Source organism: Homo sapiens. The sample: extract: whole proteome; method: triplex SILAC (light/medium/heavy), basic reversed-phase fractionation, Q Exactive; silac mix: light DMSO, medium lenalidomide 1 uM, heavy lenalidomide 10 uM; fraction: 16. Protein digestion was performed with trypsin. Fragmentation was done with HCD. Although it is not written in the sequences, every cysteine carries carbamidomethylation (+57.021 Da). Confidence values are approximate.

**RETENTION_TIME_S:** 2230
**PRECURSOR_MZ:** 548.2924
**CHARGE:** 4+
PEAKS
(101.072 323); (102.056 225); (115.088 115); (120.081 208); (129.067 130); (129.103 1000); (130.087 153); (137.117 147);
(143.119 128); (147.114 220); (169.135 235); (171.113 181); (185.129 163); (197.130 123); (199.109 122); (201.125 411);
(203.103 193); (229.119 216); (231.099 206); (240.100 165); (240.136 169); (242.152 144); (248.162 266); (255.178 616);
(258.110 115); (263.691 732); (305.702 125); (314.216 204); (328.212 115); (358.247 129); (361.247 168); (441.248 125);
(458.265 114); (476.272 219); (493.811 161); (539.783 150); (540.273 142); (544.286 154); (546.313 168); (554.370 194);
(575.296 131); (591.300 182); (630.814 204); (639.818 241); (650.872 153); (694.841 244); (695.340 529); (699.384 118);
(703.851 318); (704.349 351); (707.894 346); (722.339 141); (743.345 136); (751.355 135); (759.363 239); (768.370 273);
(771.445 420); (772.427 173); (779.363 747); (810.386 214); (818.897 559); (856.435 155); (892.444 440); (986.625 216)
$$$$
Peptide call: KKTPVTEQEEKLGMDDLTK
Confidence in the match: firm
Modifications: none; Share of listed intensity explained: 64%; Backbone bonds with an ion: 15 of 18; Precursor neutral mass: 2189.140 Da; Stretches of unproven order: P4-V5, E10-K11
What each peak is: imm Q 101.072, imm E 102.056, b2(2+) 129.103, y1-NH3 130.087, y1 147.114, PV-CO internal 169.135, b3-NH3(2+) 171.113, PV internal 197.130, TP internal 199.109, VT internal 201.125, TE-CO internal 203.103, DL internal 229.119, TE internal 231.099, EQ-H2O internal 240.100, y2 248.162, EQ internal 258.110, b6(2+) 328.212, b3 358.247, y3 361.247, y4-H2O 458.265, y4 476.272, b5 554.370, y10(2+) 575.296, y5 591.300, y11-H2O(2+) 630.814, y11(2+) 639.818, y12-H2O(2+) 694.841, y12-NH3(2+) 695.340, y12(2+) 703.851, y12(2+) iso1 704.349, y6 722.339, y13-H2O(2+) 759.363, y13(2+) 768.370, y7 779.363, y14-NH3(2+) 810.386, y14(2+) 818.897, y8 892.444